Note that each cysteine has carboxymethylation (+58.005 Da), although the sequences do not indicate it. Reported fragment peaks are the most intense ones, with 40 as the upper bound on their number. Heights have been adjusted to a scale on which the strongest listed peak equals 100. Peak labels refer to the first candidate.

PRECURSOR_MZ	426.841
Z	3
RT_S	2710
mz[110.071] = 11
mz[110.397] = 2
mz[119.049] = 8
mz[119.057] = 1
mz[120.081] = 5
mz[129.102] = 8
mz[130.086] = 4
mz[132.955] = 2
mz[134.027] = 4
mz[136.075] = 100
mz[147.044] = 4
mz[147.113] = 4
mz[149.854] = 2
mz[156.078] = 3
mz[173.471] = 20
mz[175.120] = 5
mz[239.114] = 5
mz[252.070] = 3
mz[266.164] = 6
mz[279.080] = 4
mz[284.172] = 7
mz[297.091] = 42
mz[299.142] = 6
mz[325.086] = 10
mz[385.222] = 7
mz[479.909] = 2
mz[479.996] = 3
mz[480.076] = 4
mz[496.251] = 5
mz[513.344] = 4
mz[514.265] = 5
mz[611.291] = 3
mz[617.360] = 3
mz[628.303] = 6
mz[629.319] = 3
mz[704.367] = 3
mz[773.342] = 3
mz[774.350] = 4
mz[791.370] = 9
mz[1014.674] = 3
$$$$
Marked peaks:
- immonium Y, 136.075
- a2, 297.091
- immonium H, 110.071
- b2, 325.086
- y6, 791.370
- y1-18, 129.102
- y2, 284.172
- y3, 385.222
- y5, 628.303
- y2-18, 266.164
- y4, 514.265
- int. TH, 239.114
- y4-18, 496.251
- y1-17, 130.086
- y6-17, 774.350
- y1, 147.113
Interpretation: YCYYNETHK, 99%
Modifications: only the fixed ones
Calculated monoisotopic mass: 1277.5023 Da
Backbone bonds with an ion: 7 of 8
Species: Homo sapiens
Order taken from the database: Y1-C2

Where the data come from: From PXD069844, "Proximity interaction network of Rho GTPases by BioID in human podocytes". Species: Homo sapiens. Sample conditions: material: immortalized podocytes, streptavidin pulldown. Digestion protease: trypsin. Instrument for these spectra: Orbitrap Fusion.